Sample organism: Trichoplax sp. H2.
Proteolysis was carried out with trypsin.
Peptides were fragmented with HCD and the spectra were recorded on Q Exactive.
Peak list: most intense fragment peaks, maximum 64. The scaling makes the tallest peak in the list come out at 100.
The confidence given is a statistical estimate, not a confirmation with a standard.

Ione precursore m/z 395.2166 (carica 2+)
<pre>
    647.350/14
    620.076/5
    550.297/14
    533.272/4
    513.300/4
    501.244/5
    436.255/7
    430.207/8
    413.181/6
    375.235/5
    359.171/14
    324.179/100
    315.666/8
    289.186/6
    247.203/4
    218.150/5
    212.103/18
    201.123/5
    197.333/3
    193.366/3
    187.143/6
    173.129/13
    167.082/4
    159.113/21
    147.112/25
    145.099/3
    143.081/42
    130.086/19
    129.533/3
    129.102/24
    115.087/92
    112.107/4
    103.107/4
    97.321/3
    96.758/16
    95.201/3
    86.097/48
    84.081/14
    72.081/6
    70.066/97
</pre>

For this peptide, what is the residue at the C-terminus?
Lysine (K).

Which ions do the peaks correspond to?
y1 (147.112), y2 (218.150), y3 (289.186), y4 (436.255), y5 (550.297), y6 (647.350), y6 2+ (324.179), b2 (143.081), b5 (501.244), y1-H2O (129.102), y1-NH3 (130.086), y2-NH3 (201.123), y5-NH3 (533.272), y6-NH3 2+ (315.666), a2 (115.087), internal PN (212.103), internal PNF (359.171), internal APNF (430.207), imm(P) (70.066), imm(K-NH3) (84.081)

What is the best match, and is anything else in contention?
AAPNFAAK
How sure: almost certain
Could also be: none close

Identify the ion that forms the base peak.
That's y6 2+ at m/z 324.179, in other words the last 6 residues (PNFAAK), charge 2+.

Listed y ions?
y1, y2, y3, y4, y5 and y6.

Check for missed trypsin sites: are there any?
Missed sites: 0.

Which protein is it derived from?
thioredoxin-dependent peroxiredoxin (TRIADDRAFT_27372, B3S1P8, Trichoplax adhaerens), residues 9 to 16.